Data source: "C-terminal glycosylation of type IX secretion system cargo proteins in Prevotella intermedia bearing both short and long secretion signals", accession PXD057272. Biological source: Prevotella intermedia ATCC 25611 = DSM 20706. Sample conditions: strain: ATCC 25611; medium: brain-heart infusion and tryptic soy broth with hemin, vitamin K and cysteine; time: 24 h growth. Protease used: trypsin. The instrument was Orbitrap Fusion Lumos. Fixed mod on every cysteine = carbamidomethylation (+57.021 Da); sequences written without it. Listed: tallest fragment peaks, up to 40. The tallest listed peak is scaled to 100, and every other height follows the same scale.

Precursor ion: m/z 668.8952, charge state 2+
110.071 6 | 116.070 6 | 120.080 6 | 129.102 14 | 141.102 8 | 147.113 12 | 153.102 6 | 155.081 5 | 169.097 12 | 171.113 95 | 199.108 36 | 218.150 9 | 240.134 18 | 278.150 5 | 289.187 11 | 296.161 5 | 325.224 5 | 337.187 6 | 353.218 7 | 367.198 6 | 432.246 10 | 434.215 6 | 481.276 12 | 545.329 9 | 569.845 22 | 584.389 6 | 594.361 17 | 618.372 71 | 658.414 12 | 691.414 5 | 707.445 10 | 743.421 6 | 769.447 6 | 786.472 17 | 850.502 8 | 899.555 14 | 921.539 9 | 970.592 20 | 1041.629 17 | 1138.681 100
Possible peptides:
1) TPPAAIQLLE[+14.0157]AAK (prob. 0.90)
Mods: methylation on E10 | Elemental formula: C61H105N15O18 | Theoretical neutral mass: 1335.7762 Da | Explained intensity: 87% | Backbone bonds with an ion: 12 of 12 | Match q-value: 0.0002 | Species: Prevotella intermedia | Measured neutral mass: 1335.776 Da | Order taken from the database: none
Peak labels: 147.113 (y1); 218.150 (y2); 289.187 (y3); 432.246 (y4); 545.329 (y5); 658.414 (y6); 786.472 (y7); 899.555 (y8); 970.592 (y9); 1041.629 (y10); 1138.681 (y11); 569.845 (y11 2+); 618.372 (y12 2+); 199.108 (b2); 296.161 (b3); 367.198 (b4); 129.102 (y1-H2O); 769.447 (y7-NH3); 278.150 (b3-H2O); 171.113 (a2); 141.102 (internal PA-CO); 169.097 (internal PA); 240.134 (internal PAA); 337.187 (internal PPAA); 353.218 (internal PAAI); 481.276 (internal PAAIQ); 594.361 (internal PAAIQL)